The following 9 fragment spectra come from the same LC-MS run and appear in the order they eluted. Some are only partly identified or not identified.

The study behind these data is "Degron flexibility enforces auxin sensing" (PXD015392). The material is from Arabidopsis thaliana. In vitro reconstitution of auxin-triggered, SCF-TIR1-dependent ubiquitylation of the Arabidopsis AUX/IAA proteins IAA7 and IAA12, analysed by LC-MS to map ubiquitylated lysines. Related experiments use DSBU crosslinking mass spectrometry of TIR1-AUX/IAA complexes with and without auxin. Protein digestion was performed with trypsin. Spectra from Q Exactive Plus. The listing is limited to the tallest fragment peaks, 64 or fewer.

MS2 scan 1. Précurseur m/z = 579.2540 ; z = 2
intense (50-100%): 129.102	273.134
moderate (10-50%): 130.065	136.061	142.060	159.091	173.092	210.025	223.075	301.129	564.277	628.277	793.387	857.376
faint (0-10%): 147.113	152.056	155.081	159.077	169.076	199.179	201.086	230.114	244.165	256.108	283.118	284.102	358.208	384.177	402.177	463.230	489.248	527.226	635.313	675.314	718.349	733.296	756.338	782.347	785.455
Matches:
#1 NWTQK[Carbamyl]YAM[Oxidation]G: 60%
Annotated peaks: 223.075 (y2) | 628.277 (y5) | 756.338 (y6) | 857.376 (y7) | 301.129 (b2) | 402.177 (b3) | 159.077 (y2-64) | 230.114 (y3-64) | 564.277 (y5-64) | 793.387 (y7-64) | 283.118 (b2-18) | 284.102 (b2-17) | 273.134 (a2) | 463.230 (internal-QK[Carbamyl]Y) | 159.091 (imm. W)

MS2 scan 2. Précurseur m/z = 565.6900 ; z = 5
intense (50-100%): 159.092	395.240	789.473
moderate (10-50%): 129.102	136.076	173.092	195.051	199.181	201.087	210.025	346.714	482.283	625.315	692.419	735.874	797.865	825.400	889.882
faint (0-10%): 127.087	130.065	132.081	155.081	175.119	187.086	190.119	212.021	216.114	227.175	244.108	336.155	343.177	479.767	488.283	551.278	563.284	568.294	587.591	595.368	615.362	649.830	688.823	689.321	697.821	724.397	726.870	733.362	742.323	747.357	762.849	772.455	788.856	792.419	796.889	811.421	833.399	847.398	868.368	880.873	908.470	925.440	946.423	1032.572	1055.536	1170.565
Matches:
#1 AESSSHQGASPPRSSQVVGWPPIGLHR: 90%
Molecular formula: C122H190N40O38; Theoretical neutral mass: 2823.4165 Da; Matched intensity: 58%; Backbone bonds with an ion: 10 of 26
Annotated peaks: 175.119 (y1) | 482.283 (y4) | 595.368 (y5) | 692.419 (y6) | 346.714 (y6^2) | 789.473 (y7) | 395.240 (y7^2) | 488.283 (y8^2) | 1032.572 (y9) | 201.087 (b2) | 797.865 (b16^2) | 847.398 (b17^2) | 925.440 (b19^2) | 479.767 (y8-17^2) | 788.856 (b16-18^2) | 173.092 (a2) | 216.114 (internal-GW-28) | 244.108 (internal-GW) | 343.177 (internal-VGW) | 615.362 (internal-PPIGLH) | 159.092 (imm. W)

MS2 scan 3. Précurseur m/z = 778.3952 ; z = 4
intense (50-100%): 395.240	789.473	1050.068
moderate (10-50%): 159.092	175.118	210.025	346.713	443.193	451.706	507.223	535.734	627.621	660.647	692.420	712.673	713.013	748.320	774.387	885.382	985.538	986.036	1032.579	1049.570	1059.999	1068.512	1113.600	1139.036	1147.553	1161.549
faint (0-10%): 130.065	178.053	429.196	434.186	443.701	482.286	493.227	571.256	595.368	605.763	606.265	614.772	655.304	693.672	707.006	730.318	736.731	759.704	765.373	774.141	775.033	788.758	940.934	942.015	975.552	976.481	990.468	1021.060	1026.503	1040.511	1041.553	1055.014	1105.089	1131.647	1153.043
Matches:
#1 [Carbamyl]-RSAESSSHQGASPPRSSQVVGWPPIGLHR: 35%
Annotated peaks: 175.118 (y1) | 482.286 (y4) | 595.368 (y5) | 692.420 (y6) | 346.713 (y6^2) | 789.473 (y7) | 395.240 (y7^2) | 975.552 (y8) | 1032.579 (y9) | 1131.647 (y10) | 942.015 (y17^2) | 985.538 (y18^2) | 1021.060 (y19^2) | 1049.570 (y20^2) | 1113.600 (y21^2) | 748.320 (b7) | 885.382 (b8) | 443.193 (b8^2) | 507.223 (b9^2) | 535.734 (b10^2) | 571.256 (b11^2) | 614.772 (b12^2) | 940.934 (b18^2) | 627.621 (b18^3) | 990.468 (b19^2) | 660.647 (b19^3) | 693.672 (b20^3) | 1068.512 (b21^2) | 712.673 (b21^3) | 1161.549 (b22^2) | 1105.089 (y21-17^2) | 730.318 (b7-18) | 434.186 (b8-18^2) | 605.763 (b12-18^2) | 1059.999 (b21-17^2) | 1153.043 (b22-17^2) | 774.141 (p-17^4) | 159.092 (imm. W) | 713.013 (b21^3 iso1) | 774.387 (p-17^4 iso1) | 986.036 (y18^2 iso1) | 1050.068 (y20^2 iso1)

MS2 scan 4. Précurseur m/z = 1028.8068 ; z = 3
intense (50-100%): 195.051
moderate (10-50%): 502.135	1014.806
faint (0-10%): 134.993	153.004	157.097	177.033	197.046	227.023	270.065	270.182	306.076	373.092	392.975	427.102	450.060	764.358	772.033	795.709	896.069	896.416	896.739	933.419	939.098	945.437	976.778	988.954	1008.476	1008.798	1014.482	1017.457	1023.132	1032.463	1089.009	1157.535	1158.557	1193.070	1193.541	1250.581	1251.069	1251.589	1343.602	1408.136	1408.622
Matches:
#1 [Carbamyl]-LLEGEDAHLSSSQFSSGSQSSRDVTSSSR: 35%
Annotated peaks: 764.358 (y15^2) | 945.437 (y18^2) | 988.954 (y19^2) | 1032.463 (y20^2) | 1089.009 (y21^2) | 1157.535 (y22^2) | 1193.070 (y23^2) | 1250.581 (y24^2) | 1343.602 (y26^2) | 896.069 (y26^3) | 1408.136 (y27^2) | 976.778 (y28^3) | 157.097 (b1) | 270.182 (b2) | 1023.132 (p-17^3)

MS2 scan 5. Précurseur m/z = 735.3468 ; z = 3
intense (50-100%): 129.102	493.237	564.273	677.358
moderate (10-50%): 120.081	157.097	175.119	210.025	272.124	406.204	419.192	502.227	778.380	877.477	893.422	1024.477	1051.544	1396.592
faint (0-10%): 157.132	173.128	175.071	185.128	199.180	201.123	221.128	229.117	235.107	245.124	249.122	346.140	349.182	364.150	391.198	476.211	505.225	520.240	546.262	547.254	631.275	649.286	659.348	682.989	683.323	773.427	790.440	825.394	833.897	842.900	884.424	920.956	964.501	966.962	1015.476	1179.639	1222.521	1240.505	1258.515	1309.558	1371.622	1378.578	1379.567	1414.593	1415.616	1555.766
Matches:
#1 [Carbamyl]-IDFTESSSDKSSSILASGSSR: 85%
Molecular formula: C89H146N26O39; Theoretical neutral mass: 2203.0240 Da; Matched intensity: 92%; Backbone bonds with an ion: 16 of 20
Annotated peaks: 175.119 (y1) | 349.182 (y3) | 406.204 (y4) | 493.237 (y5) | 564.273 (y6) | 677.358 (y7) | 790.440 (y8) | 877.477 (y9) | 964.501 (y10) | 1051.544 (y11) | 1179.639 (y12) | 1555.766 (y16) | 778.380 (y16^2) | 842.900 (y17^2) | 893.422 (y18^2) | 966.962 (y19^2) | 1024.477 (y20^2) | 683.323 (y20^3) | 157.097 (b1) | 272.124 (b2) | 419.192 (b3) | 520.240 (b4) | 649.286 (b5) | 1414.593 (b13) | 1015.476 (b20^2) | 245.124 (y2-17) | 476.211 (y5-17) | 546.262 (y6-18) | 547.254 (y6-17) | 659.348 (y7-18) | 833.897 (y17-18^2) | 884.424 (y18-18^2) | 502.227 (b4-18) | 631.275 (b5-18) | 1222.521 (b11-18) | 1309.558 (b12-18) | 1396.592 (b13-18) | 129.102 (a1) | 391.198 (a3) | 157.132 (internal-LA-28) | 173.128 (internal-SI-28) | 175.071 (internal-SS) | 185.128 (internal-LA) | 201.123 (internal-SI) | 221.128 (internal-FT-28) | 249.122 (internal-FT) | 346.140 (internal-DFT-18) | 364.150 (internal-DFT) | 120.081 (imm. F)

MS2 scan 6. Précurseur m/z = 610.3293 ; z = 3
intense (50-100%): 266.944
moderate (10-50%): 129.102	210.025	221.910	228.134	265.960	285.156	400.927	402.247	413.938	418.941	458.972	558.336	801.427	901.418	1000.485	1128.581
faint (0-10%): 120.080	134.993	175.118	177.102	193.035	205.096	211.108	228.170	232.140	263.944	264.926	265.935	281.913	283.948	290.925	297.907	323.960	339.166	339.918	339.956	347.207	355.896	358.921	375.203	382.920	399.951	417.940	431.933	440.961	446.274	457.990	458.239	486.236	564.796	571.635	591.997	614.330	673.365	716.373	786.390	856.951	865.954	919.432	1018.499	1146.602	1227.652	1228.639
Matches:
#1 VQGLGFVKVN[Ammonia-loss]MDGVGIGR: 70%
Annotated peaks: 175.118 (y1) | 232.140 (y2) | 402.247 (y4) | 558.336 (y6) | 673.365 (y7) | 901.418 (y9) | 1000.485 (y10) | 1128.581 (y11) | 564.796 (y11^2) | 1227.652 (y12) | 614.330 (y12^2) | 716.373 (y14^2) | 801.427 (y16^2) | 228.134 (b2) | 285.156 (b3) | 786.390 (y8-18) | 856.951 (y17-17^2) | 211.108 (b2-17) | 375.203 (internal-GLGF) | 120.080 (imm. F)

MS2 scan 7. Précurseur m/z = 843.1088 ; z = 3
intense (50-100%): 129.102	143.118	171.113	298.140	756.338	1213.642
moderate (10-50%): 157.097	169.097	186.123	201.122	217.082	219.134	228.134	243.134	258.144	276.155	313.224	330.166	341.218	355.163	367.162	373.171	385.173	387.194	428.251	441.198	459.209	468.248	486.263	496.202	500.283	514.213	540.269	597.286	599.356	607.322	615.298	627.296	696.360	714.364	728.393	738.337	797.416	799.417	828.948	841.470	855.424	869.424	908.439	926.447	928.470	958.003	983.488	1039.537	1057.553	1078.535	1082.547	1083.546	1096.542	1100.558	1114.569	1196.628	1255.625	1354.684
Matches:
#1 GVSELEVGKSNLPAESELELGLGLS: 90%
Molecular formula: C109H183N27O41; Theoretical neutral mass: 2526.3065 Da; Matched intensity: 46%; Backbone bonds with an ion: 8 of 24
Annotated peaks: 219.134 (y2) | 276.155 (y3) | 157.097 (b2) | 373.171 (b4) | 615.298 (b6) | 714.364 (b7) | 1100.558 (b11) | 1213.642 (b12) | 607.322 (b12^2) | 201.122 (y2-18) | 258.144 (y3-18) | 428.251 (y5-18) | 355.163 (b4-18) | 468.248 (b5-18) | 597.286 (b6-18) | 696.360 (b7-18) | 1082.547 (b11-18) | 129.102 (a2) | 228.134 (internal-GLG) | 298.140 (internal-PAE) | 330.166 (internal-SEL) | 341.218 (internal-LGLG) | 385.173 (internal-PAES) | 459.209 (internal-SELE) | 514.213 (internal-PAESE) | 627.296 (internal-PAESEL) | 1083.546 (b11-18 iso1)

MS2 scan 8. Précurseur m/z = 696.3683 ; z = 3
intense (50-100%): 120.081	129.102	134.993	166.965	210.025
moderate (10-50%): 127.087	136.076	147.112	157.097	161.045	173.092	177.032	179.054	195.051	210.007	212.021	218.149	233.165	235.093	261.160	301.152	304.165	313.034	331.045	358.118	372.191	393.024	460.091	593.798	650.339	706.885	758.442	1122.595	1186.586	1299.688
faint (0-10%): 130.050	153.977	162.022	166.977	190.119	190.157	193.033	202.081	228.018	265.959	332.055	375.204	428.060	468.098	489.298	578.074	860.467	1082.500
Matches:
#1 [Carbamyl]-LFASNVLISGM[Oxidation]HGLGAEIAK: 40%
Annotated peaks: 147.112 (y1) | 218.149 (y2) | 758.442 (y8) | 1186.586 (y12) | 593.798 (y12^2) | 1299.688 (y13) | 650.339 (y13^2) | 706.885 (y14^2) | 157.097 (b1) | 304.165 (b2) | 375.204 (b3) | 1122.595 (y12-64) | 129.102 (a1) | 301.152 (internal-SNV) | 372.191 (internal-ASNV) | 120.081 (imm. F)

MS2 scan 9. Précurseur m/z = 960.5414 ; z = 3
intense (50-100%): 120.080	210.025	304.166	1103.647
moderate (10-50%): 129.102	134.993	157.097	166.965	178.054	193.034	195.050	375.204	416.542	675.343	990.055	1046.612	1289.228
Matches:
#1 [Carbamyl]-LFASNVLISGMHGLGAEIAKNLILAGVK: 35%
Annotated peaks: 990.055 (y20^2) | 1046.612 (y21^2) | 157.097 (b1) | 304.166 (b2) | 375.204 (b3) | 675.343 (b6) | 1289.228 (b25^2) | 129.102 (a1) | 120.080 (imm. F)